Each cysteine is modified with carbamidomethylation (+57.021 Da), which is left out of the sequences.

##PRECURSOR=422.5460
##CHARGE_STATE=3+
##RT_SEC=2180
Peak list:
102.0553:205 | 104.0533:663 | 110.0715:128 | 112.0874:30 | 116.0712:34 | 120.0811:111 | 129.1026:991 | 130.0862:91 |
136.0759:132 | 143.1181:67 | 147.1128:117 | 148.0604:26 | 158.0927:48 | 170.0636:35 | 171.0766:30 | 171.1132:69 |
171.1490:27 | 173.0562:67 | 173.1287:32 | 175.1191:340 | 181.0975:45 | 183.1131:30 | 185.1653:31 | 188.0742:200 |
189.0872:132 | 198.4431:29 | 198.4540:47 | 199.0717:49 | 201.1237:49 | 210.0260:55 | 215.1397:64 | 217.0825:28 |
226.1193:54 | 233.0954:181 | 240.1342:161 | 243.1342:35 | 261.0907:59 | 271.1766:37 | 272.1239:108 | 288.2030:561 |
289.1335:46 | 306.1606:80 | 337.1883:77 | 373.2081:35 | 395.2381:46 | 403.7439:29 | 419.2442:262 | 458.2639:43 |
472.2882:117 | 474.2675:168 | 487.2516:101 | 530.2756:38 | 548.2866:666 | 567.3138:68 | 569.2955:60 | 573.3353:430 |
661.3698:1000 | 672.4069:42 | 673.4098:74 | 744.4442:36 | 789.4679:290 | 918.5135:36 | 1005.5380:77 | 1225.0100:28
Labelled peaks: y5 661.3698, y4 548.2866, imm(M) 104.0533, y1 175.1191, y6 789.4679, y3 419.2442, imm(E) 102.0553, a2 233.0954, int ES-CO 189.0872, y2 306.1606, y8 1005.5380, int LE-CO 215.1397, b2 261.0907, int ES-H2O 199.0717, y1-NH3 158.0927, y2-NH3 289.1335, y6(2+) 395.2381, int SEKL 458.2639, y4-H2O 530.2756, y7 918.5135, int LE 243.1342, imm(R-NH3) 112.0874, int ES 217.0825
Peptide candidates:
1. MESEKLELMR 99%
Formula: C52H92N14O18S2; Mass error: +0.5 ppm; Explained intensity: 49%; Cleavages seen: 8 of 9; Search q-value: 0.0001; Source protein: Fragile X related 2, frx2 (A0A3Q0KCP9); Protein positions: 490-499

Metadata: The sample was prepared from Schistosoma mansoni. Recorded for this sample: material: esophageal fragment; time: adult, 45 days after mouse infection. Proteolysis was carried out with trypsin.